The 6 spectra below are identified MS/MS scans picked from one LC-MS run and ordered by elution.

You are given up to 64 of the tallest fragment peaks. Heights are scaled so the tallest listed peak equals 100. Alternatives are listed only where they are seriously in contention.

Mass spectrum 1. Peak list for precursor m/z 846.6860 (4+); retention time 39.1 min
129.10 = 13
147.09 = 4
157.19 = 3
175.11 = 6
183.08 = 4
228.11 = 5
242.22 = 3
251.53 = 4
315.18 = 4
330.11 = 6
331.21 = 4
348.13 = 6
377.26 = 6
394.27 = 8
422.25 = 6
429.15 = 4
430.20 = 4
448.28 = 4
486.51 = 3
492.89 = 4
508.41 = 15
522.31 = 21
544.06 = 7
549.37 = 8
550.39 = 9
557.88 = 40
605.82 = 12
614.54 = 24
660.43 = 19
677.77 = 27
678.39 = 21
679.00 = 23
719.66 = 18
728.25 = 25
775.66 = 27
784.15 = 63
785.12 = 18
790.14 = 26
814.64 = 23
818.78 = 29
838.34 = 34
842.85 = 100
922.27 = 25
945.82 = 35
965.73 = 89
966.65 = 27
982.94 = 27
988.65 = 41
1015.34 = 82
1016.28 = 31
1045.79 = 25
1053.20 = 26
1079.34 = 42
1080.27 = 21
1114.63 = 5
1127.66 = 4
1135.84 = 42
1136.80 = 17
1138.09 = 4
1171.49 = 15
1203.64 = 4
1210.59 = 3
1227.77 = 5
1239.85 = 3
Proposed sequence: LNGHQLENHALKVSYIPDEQIAQGPENGRR - confident
Share of listed intensity explained: 50%
Annotation:
129.10 = 13 = ?
147.09 = 4 = ?
157.19 = 3 = ?
175.11 = 6 = y1
183.08 = 4 = ?
228.11 = 5 = b2
242.22 = 3 = ?
251.53 = 4 = ?
315.18 = 4 = ?
330.11 = 6 = ?
331.21 = 4 = ?
348.13 = 6 = ?
377.26 = 6 = ?
394.27 = 8 = a4
422.25 = 6 = b4
429.15 = 4 = ?
430.20 = 4 = ?
448.28 = 4 = ?
486.51 = 3 = ?
492.89 = 4 = y9^2
508.41 = 15 = ?
522.31 = 21 = b9^2 or a5
544.06 = 7 = ?
549.37 = 8 = y10^2
550.39 = 9 = b5
557.88 = 40 = b10^2
605.82 = 12 = ?
614.54 = 24 = b11^2
660.43 = 19 = ?
677.77 = 27 = ?
678.39 = 21 = ?
679.00 = 23 = ?
719.66 = 18 = ?
728.25 = 25 = y6 or b13^2
775.66 = 27 = ?
784.15 = 63 = y14^2
785.12 = 18 = ?
790.14 = 26 = ?
814.64 = 23 = ?
818.78 = 29 = ?
838.34 = 34 = ?
842.85 = 100 = ?
922.27 = 25 = y16^2
945.82 = 35 = y25^3
965.73 = 89 = y17^2
966.65 = 27 = ?
982.94 = 27 = ?
988.65 = 41 = y26^3
1015.34 = 82 = y18^2 or b18^2
1016.28 = 31 = ?
1045.79 = 25 = ?
1053.20 = 26 = y28^3
1079.34 = 42 = y19^2
1080.27 = 21 = ?
1114.63 = 5 = b10
1127.66 = 4 = ?
1135.84 = 42 = y20^2
1136.80 = 17 = ?
1138.09 = 4 = ?
1171.49 = 15 = y21^2
1203.64 = 4 = ?
1210.59 = 3 = b11-NH3
1227.77 = 5 = ?
1239.85 = 3 = y22^2

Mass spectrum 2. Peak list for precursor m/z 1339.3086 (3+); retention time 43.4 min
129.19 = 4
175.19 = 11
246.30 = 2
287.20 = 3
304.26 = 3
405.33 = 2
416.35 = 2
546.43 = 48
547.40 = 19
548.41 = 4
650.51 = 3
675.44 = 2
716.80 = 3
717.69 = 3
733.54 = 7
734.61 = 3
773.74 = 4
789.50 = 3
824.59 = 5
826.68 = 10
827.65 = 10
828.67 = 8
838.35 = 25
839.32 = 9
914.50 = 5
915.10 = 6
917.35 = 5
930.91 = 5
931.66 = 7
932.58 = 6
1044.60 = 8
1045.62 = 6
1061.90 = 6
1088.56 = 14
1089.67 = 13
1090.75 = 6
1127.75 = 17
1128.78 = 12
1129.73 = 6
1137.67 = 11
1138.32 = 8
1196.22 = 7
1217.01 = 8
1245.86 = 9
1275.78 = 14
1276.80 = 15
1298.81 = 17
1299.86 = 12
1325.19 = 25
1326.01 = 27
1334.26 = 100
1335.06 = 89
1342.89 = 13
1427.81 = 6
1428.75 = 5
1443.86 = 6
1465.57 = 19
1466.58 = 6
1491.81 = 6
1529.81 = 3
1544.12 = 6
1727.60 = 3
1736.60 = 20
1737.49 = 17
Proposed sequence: FREIQQELSSGRNEGQLNGETNTPIEGNQAGDAAASAR - probable
Share of listed intensity explained: 21%
Annotation:
129.19 = 4 = ?
175.19 = 11 = y1
246.30 = 2 = y2
287.20 = 3 = b2-NH3
304.26 = 3 = b2
405.33 = 2 = a3
416.35 = 2 = b3-NH3
546.43 = 48 = y6 or b4
547.40 = 19 = ?
548.41 = 4 = ?
650.51 = 3 = ?
675.44 = 2 = ?
716.80 = 3 = ?
717.69 = 3 = ?
733.54 = 7 = ?
734.61 = 3 = ?
773.74 = 4 = b13^2
789.50 = 3 = y9
824.59 = 5 = ?
826.68 = 10 = ?
827.65 = 10 = ?
828.67 = 8 = ?
838.35 = 25 = b14^2
839.32 = 9 = ?
914.50 = 5 = ?
915.10 = 6 = ?
917.35 = 5 = ?
930.91 = 5 = ?
931.66 = 7 = b7
932.58 = 6 = ?
1044.60 = 8 = b8
1045.62 = 6 = b8 iso1
1061.90 = 6 = ?
1088.56 = 14 = y12
1089.67 = 13 = ?
1090.75 = 6 = ?
1127.75 = 17 = ?
1128.78 = 12 = ?
1129.73 = 6 = ?
1137.67 = 11 = ?
1138.32 = 8 = ?
1196.22 = 7 = ?
1217.01 = 8 = ?
1245.86 = 9 = ?
1275.78 = 14 = b11
1276.80 = 15 = ?
1298.81 = 17 = ?
1299.86 = 12 = ?
1325.19 = 25 = ?
1326.01 = 27 = ?
1334.26 = 100 = ?
1335.06 = 89 = ?
1342.89 = 13 = ?
1427.81 = 6 = y15
1428.75 = 5 = y15 iso1
1443.86 = 6 = ?
1465.57 = 19 = ?
1466.58 = 6 = ?
1491.81 = 6 = ?
1529.81 = 3 = ?
1544.12 = 6 = ?
1727.60 = 3 = ?
1736.60 = 20 = ?
1737.49 = 17 = ?

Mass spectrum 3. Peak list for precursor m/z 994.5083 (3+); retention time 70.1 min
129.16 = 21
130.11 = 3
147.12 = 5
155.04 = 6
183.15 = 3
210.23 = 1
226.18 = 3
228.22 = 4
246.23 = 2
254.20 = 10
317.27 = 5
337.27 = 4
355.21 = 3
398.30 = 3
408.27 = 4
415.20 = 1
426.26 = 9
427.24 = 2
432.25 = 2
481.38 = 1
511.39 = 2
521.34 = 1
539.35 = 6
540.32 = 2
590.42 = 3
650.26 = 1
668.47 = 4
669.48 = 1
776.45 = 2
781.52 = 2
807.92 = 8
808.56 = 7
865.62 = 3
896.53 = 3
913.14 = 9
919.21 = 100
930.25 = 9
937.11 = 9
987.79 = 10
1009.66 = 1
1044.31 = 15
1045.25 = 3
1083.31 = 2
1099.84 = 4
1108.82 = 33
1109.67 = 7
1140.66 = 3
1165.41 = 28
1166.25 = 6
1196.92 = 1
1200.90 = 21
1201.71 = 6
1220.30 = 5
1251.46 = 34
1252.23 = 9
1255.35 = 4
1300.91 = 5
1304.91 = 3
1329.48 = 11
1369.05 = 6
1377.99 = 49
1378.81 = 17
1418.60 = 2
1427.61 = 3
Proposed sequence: KVPGVTAIELDEDTGTFRIYGESADAVK - confident
Share of listed intensity explained: 68%
Annotation:
129.16 = 21 = y1-H2O
130.11 = 3 = ?
147.12 = 5 = y1
155.04 = 6 = ?
183.15 = 3 = ?
210.23 = 1 = ?
226.18 = 3 = ?
228.22 = 4 = ?
246.23 = 2 = y2
254.20 = 10 = ?
317.27 = 5 = y3
337.27 = 4 = ?
355.21 = 3 = ?
398.30 = 3 = ?
408.27 = 4 = ?
415.20 = 1 = ?
426.26 = 9 = ?
427.24 = 2 = ?
432.25 = 2 = y4
481.38 = 1 = b5
511.39 = 2 = ?
521.34 = 1 = ?
539.35 = 6 = ?
540.32 = 2 = ?
590.42 = 3 = y6
650.26 = 1 = ?
668.47 = 4 = ?
669.48 = 1 = ?
776.45 = 2 = ?
781.52 = 2 = ?
807.92 = 8 = y15^2
808.56 = 7 = ?
865.62 = 3 = y16^2
896.53 = 3 = ?
913.14 = 9 = b26^3 or y26-H2O^3
919.21 = 100 = y26^3
930.25 = 9 = y17^2
937.11 = 9 = ?
987.79 = 10 = y18^2
1009.66 = 1 = ?
1044.31 = 15 = y19^2
1045.25 = 3 = ?
1083.31 = 2 = ?
1099.84 = 4 = ?
1108.82 = 33 = y20^2
1109.67 = 7 = ?
1140.66 = 3 = ?
1165.41 = 28 = y21^2
1166.25 = 6 = ?
1196.92 = 1 = ?
1200.90 = 21 = y22^2
1201.71 = 6 = ?
1220.30 = 5 = ?
1251.46 = 34 = y23^2
1252.23 = 9 = ?
1255.35 = 4 = ?
1300.91 = 5 = y24^2
1304.91 = 3 = ?
1329.48 = 11 = y25^2
1369.05 = 6 = ?
1377.99 = 49 = y26^2
1378.81 = 17 = ?
1418.60 = 2 = ?
1427.61 = 3 = y27^2

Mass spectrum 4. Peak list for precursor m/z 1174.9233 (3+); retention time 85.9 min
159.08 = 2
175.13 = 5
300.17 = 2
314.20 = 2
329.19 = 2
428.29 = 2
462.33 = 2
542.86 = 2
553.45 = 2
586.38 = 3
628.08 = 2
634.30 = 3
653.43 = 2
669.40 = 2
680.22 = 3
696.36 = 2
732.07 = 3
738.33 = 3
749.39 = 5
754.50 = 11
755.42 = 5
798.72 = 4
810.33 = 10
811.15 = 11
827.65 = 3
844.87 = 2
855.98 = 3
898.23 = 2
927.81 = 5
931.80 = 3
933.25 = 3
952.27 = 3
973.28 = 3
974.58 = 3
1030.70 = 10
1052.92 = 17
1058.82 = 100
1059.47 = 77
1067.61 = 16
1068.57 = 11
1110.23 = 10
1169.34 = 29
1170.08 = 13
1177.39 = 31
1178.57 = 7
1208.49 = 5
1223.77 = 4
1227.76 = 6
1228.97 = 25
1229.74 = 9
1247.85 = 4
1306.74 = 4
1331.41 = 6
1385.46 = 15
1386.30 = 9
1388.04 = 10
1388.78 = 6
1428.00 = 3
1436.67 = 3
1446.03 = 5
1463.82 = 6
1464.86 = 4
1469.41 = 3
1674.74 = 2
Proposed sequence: SFDQRDLAQDEAVWLERGPLEPSEPAVVAAAR - confident
Share of listed intensity explained: 50%
Annotation:
159.08 = 2 = immonium W
175.13 = 5 = y1
300.17 = 2 = ?
314.20 = 2 = ?
329.19 = 2 = ?
428.29 = 2 = ?
462.33 = 2 = ?
542.86 = 2 = ?
553.45 = 2 = ?
586.38 = 3 = y6
628.08 = 2 = ?
634.30 = 3 = b5
653.43 = 2 = b11^2
669.40 = 2 = ?
680.22 = 3 = ?
696.36 = 2 = ?
732.07 = 3 = ?
738.33 = 3 = b13^2
749.39 = 5 = b6
754.50 = 11 = y8
755.42 = 5 = y8 iso1
798.72 = 4 = ?
810.33 = 10 = y16^2
811.15 = 11 = ?
827.65 = 3 = ?
844.87 = 2 = ?
855.98 = 3 = ?
898.23 = 2 = ?
927.81 = 5 = ?
931.80 = 3 = y18^2
933.25 = 3 = ?
952.27 = 3 = ?
973.28 = 3 = ?
974.58 = 3 = ?
1030.70 = 10 = b17^2
1052.92 = 17 = y29-H2O^3 or y29-NH3^3
1058.82 = 100 = ?
1059.47 = 77 = b18^2
1067.61 = 16 = y11
1068.57 = 11 = y11 iso1
1110.23 = 10 = ?
1169.34 = 29 = p-H2O^3
1170.08 = 13 = ?
1177.39 = 31 = ?
1178.57 = 7 = ?
1208.49 = 5 = ?
1223.77 = 4 = ?
1227.76 = 6 = ?
1228.97 = 25 = b21^2
1229.74 = 9 = ?
1247.85 = 4 = ?
1306.74 = 4 = ?
1331.41 = 6 = y25^2
1385.46 = 15 = b24^2
1386.30 = 9 = ?
1388.04 = 10 = y26^2
1388.78 = 6 = y14-H2O
1428.00 = 3 = ?
1436.67 = 3 = ?
1446.03 = 5 = ?
1463.82 = 6 = y15
1464.86 = 4 = y15 iso1
1469.41 = 3 = b26^2
1674.74 = 2 = ?

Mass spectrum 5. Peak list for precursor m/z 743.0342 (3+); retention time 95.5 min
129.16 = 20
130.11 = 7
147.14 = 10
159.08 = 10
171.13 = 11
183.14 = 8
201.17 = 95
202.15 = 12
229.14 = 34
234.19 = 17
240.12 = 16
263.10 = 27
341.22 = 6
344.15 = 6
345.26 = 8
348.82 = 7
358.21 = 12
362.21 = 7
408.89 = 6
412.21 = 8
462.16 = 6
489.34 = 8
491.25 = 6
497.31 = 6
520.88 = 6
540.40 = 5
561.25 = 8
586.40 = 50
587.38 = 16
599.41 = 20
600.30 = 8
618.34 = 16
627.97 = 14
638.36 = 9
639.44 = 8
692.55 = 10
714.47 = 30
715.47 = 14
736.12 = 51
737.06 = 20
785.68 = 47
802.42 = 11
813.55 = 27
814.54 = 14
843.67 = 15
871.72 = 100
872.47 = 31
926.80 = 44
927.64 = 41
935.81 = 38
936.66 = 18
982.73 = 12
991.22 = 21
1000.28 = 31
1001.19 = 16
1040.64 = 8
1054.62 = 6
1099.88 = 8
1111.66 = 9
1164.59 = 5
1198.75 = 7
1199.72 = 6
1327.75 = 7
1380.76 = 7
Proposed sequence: DLEQGDVSETIRVFFEQSK - confident
Share of listed intensity explained: 48%
Annotation:
129.16 = 20 = y1-H2O
130.11 = 7 = ?
147.14 = 10 = y1
159.08 = 10 = ?
171.13 = 11 = ?
183.14 = 8 = ?
201.17 = 95 = a2
202.15 = 12 = ?
229.14 = 34 = b2
234.19 = 17 = y2
240.12 = 16 = ?
263.10 = 27 = ?
341.22 = 6 = ?
344.15 = 6 = y3-H2O
345.26 = 8 = y3-NH3
348.82 = 7 = ?
358.21 = 12 = b3
362.21 = 7 = y3
408.89 = 6 = ?
412.21 = 8 = ?
462.16 = 6 = y11^3
489.34 = 8 = ?
491.25 = 6 = y4
497.31 = 6 = ?
520.88 = 6 = y8^2
540.40 = 5 = ?
561.25 = 8 = ?
586.40 = 50 = ?
587.38 = 16 = ?
599.41 = 20 = ?
600.30 = 8 = ?
618.34 = 16 = ?
627.97 = 14 = y10^2
638.36 = 9 = y5
639.44 = 8 = ?
692.55 = 10 = y11^2
714.47 = 30 = ?
715.47 = 14 = ?
736.12 = 51 = y12^2
737.06 = 20 = ?
785.68 = 47 = y13^2
802.42 = 11 = ?
813.55 = 27 = ?
814.54 = 14 = ?
843.67 = 15 = ?
871.72 = 100 = y15^2
872.47 = 31 = ?
926.80 = 44 = ?
927.64 = 41 = ?
935.81 = 38 = y16^2
936.66 = 18 = ?
982.73 = 12 = ?
991.22 = 21 = y17-H2O^2
1000.28 = 31 = y17^2
1001.19 = 16 = ?
1040.64 = 8 = y8
1054.62 = 6 = ?
1099.88 = 8 = ?
1111.66 = 9 = ?
1164.59 = 5 = ?
1198.75 = 7 = ?
1199.72 = 6 = ?
1327.75 = 7 = ?
1380.76 = 7 = ?

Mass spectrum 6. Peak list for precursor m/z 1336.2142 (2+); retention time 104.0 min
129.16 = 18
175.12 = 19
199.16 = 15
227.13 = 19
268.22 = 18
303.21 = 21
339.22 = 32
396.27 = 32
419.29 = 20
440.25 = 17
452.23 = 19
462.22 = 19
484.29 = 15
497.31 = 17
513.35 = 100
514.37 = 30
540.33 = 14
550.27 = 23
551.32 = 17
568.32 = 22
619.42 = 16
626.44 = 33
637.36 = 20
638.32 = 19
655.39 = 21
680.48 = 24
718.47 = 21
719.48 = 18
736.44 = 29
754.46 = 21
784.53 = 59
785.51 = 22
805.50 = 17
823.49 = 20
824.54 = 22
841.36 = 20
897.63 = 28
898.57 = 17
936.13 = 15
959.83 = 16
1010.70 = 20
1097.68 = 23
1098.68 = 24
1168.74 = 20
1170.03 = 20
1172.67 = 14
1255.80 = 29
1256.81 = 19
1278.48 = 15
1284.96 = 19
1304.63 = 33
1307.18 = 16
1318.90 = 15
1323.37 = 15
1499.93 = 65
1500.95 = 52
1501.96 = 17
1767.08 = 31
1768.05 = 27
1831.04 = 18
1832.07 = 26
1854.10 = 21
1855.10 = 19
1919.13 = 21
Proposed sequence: GPLQTASVSPSM[+15.9949]PFSASLLGTLPIGAR - confident
Share of listed intensity explained: 58%
Annotation:
129.16 = 18 = ?
175.12 = 19 = y1
199.16 = 15 = ?
227.13 = 19 = ?
268.22 = 18 = b3
303.21 = 21 = y3
339.22 = 32 = ?
396.27 = 32 = b4
419.29 = 20 = ?
440.25 = 17 = ?
452.23 = 19 = ?
462.22 = 19 = ?
484.29 = 15 = ?
497.31 = 17 = b5
513.35 = 100 = y5
514.37 = 30 = y5 iso1
540.33 = 14 = a6
550.27 = 23 = b6-H2O
551.32 = 17 = ?
568.32 = 22 = b6
619.42 = 16 = y13-H2O^2
626.44 = 33 = y6
637.36 = 20 = b7-H2O
638.32 = 19 = ?
655.39 = 21 = b7
680.48 = 24 = ?
718.47 = 21 = ?
719.48 = 18 = ?
736.44 = 29 = b8-H2O
754.46 = 21 = b8
784.53 = 59 = y8
785.51 = 22 = y8 iso1
805.50 = 17 = ?
823.49 = 20 = b9-H2O
824.54 = 22 = ?
841.36 = 20 = b9
897.63 = 28 = y9
898.57 = 17 = y9 iso1
936.13 = 15 = ?
959.83 = 16 = y19^2
1010.70 = 20 = y10
1097.68 = 23 = y11
1098.68 = 24 = ?
1168.74 = 20 = y12
1170.03 = 20 = ?
1172.67 = 14 = b12
1255.80 = 29 = y13
1256.81 = 19 = y13 iso1
1278.48 = 15 = ?
1284.96 = 19 = ?
1304.63 = 33 = ?
1307.18 = 16 = ?
1318.90 = 15 = ?
1323.37 = 15 = ?
1499.93 = 65 = y15
1500.95 = 52 = y15 iso1
1501.96 = 17 = ?
1767.08 = 31 = ?
1768.05 = 27 = ?
1831.04 = 18 = y18
1832.07 = 26 = ?
1854.10 = 21 = ?
1855.10 = 19 = ?
1919.13 = 21 = ?

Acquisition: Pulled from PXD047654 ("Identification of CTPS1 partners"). Source species: Homo sapiens. The study asks which proteins associate with the CTP synthetase CTPS1. GFP-tagged CTPS1 or GFP alone was stably expressed in CTPS1-knockout HEK293T cells and pulled down with anti-GFP beads for interactor identification by LC-MS/MS, with four independent samples per bait. GFP-Trap agarose pull-down from NP-40 lysates, on-bead trypsin/LysC digestion, C18 StageTip desalting; nanoLC C18 (50 cm) 100 min gradient, Orbitrap Fusion, HCD with ion trap MS2, Sequest HT search. Conditions of this sample: strain: HEK293T; material: cells; extract: GFP-Trap immunoprecipitate, on-bead tryptic digest. The enzyme used for digestion was trypsin. MS2 spectra: HCD, acquired on Orbitrap Fusion. The fragment scans are low resolution (about ±0.5 m/z).